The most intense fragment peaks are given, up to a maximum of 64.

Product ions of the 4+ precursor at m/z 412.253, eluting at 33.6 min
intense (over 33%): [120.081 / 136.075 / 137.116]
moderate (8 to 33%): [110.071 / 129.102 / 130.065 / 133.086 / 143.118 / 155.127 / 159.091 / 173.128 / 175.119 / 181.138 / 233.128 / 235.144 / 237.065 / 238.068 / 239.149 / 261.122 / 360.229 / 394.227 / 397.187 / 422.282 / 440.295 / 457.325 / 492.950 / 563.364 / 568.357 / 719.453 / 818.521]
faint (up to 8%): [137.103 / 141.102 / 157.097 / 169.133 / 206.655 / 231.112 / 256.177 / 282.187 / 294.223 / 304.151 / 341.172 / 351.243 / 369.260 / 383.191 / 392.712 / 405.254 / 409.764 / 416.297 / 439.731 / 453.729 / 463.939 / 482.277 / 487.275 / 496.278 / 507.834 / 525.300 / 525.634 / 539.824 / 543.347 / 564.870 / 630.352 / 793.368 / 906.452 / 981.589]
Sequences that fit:
1. VRLAQPYVGVFLKR: 99%
Modifications: none | Theoretical neutral mass: 1644.9828 Da | Explained intensity: 39% | Backbone bonds with an ion: 10 of 13 | Species: Homo sapiens
Fragment ions:
- 175.119: y1
- 416.297: y3
- 563.364: y4
- 282.187: y4^2+
- 719.453: y6
- 360.229: y6^2+
- 818.521: y7
- 409.764: y7^2+
- 981.589: y8
- 539.824: y9^2+
- 256.177: b2
- 369.260: b3
- 440.295: b4
- 568.357: b5
- 239.149: b2-NH3
- 120.081: b2-NH3^2+
- 422.282: b4-H2O
- 136.075: imm Y

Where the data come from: The sample was obtained from Homo sapiens. Conditions of this sample: material: primary proximal tubular epithelial cells; method: SILAC spike-in (heavy reference), Q Exactive. Dissociation method: HCD.